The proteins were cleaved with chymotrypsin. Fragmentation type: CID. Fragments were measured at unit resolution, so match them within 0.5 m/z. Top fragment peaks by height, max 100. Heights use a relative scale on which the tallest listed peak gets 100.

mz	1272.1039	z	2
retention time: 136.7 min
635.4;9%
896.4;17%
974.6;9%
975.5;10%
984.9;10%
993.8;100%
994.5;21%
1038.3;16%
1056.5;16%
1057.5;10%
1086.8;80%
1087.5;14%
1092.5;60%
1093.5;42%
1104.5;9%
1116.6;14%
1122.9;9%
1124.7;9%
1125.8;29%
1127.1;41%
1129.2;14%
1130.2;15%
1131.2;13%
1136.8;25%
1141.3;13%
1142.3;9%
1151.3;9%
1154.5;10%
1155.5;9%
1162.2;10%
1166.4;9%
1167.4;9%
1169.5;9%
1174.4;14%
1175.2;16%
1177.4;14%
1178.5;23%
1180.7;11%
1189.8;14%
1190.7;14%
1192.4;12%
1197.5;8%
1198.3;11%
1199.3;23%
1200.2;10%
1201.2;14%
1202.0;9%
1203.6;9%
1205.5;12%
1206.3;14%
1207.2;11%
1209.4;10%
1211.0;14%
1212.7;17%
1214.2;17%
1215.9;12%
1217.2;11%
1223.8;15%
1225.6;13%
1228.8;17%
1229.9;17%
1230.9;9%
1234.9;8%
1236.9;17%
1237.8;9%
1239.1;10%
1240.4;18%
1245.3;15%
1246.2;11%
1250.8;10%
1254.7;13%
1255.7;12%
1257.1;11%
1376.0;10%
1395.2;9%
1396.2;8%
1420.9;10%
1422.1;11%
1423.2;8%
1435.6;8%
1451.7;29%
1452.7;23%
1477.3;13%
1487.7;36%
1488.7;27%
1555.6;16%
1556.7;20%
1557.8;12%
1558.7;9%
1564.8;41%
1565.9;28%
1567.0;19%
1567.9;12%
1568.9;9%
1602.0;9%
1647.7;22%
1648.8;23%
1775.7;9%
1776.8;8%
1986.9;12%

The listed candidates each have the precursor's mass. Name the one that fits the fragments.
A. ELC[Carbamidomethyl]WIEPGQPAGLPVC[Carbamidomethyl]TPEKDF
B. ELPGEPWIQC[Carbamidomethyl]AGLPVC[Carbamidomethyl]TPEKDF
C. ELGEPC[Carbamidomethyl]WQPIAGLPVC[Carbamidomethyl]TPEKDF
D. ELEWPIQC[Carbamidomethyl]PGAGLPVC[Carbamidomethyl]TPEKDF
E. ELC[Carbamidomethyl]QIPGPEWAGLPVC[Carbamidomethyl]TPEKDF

The peptide is ELEWPIQC[Carbamidomethyl]PGAGLPVC[Carbamidomethyl]TPEKDF (D). b and y ions matched to peaks: 11 for A, 10 for B, 12 for C, 15 for D and 11 for E.

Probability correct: 99%
Ion assignments: y9 at 1092.5, y10 at 1205.5, y14 at 1487.7, y15 at 1647.7, y16 at 1775.7, y18 2+ at 993.8, y19 2+ at 1086.8, b8 at 1056.5, b13 at 1451.7, b10-H2O at 1192.4, y7 or b7 at 896.4, b8 13C at 1057.5, y9 13C at 1093.5, b13 13C at 1452.7, y14 13C at 1488.7, y15 13C at 1648.8, y16 13C at 1776.8